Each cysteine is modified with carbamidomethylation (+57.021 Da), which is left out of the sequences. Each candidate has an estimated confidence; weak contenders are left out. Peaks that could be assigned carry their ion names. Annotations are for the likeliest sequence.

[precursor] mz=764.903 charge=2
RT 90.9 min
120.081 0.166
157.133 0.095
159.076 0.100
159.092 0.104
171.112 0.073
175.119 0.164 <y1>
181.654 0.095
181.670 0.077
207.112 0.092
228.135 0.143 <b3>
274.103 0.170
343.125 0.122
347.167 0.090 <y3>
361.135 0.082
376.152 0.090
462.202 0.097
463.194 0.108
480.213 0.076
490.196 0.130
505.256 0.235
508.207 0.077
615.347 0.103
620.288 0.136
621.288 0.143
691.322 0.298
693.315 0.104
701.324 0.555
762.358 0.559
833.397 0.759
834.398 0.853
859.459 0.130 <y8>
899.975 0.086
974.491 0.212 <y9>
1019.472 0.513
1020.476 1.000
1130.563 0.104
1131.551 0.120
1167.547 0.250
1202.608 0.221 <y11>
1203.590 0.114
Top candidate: GGIVDLDTGQLIGDR
Confidence: fairly high
Mods: none; Chemical formula: C64H109N19O24; Share of listed intensity explained: 11%; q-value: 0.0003; Stretches of unproven order: G1-I3, D5-L6, T8-I12, G13-D14
Further peaks fit a co-eluting peptide: TGDSFWAAADQMAR (2+), giving b2 159.076, b3 274.103, b4 361.135, y4 505.256, b5 508.207, y6 691.322, y7 762.358, y8 833.397, y9 1019.472

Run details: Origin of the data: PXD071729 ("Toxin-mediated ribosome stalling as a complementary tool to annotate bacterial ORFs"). The material is from Mycobacterium tuberculosis H37Rv. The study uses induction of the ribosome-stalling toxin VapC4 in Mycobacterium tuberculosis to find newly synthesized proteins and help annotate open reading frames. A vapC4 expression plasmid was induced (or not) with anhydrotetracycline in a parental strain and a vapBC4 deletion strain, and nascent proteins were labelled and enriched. Enzyme: trypsin. The spectra were recorded on Orbitrap Eclipse.